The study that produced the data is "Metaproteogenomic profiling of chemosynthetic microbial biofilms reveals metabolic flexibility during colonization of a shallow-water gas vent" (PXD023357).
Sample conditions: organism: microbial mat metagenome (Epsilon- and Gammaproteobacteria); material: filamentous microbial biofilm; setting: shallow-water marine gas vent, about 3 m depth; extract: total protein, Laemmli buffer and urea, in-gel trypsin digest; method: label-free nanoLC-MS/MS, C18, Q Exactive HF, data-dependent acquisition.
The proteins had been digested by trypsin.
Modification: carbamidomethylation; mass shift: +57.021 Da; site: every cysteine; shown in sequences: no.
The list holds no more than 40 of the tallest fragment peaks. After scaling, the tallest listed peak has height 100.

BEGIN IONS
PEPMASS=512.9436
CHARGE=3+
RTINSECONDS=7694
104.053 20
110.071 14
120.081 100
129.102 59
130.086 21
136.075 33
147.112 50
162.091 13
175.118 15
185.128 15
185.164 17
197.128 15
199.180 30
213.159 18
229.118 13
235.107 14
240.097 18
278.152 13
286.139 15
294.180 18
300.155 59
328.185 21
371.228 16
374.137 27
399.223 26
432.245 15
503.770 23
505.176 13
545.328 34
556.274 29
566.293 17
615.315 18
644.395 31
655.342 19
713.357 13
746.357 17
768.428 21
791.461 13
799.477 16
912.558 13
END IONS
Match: KLPEM[+15.9949]MFVIDAVK
Chance of being right: 90%
Close rivals: KLPEMM[+15.9949]FVIDAVK - 5%
Too few site-determining ions to place the modification firmly.
Molecular formula: C70H117N15O19S2
Monoisotopic mass: 1535.8092 Da
Mass error: -0.1 ppm
Share of listed intensity explained: 57%
Backbone bonds with an ion: 6 of 12
Observed mass: 1535.809 Da
Order taken from the database: K1-M5, D10-V12
Labelled peaks for the leading candidate:
104.053,M immonium
120.081,F immonium
129.102,y1-H2O
130.086,y1-NH3
147.112,y1
286.139,int. DAV
300.155,int. IDA
328.185,int. VID
374.137,int. PEM[+15.9949]
399.223,int. VIDA
432.245,y4
505.176,int. PEM[+15.9949]M
545.328,y5
615.315,b5
644.395,y6
746.357,b6
791.461,y7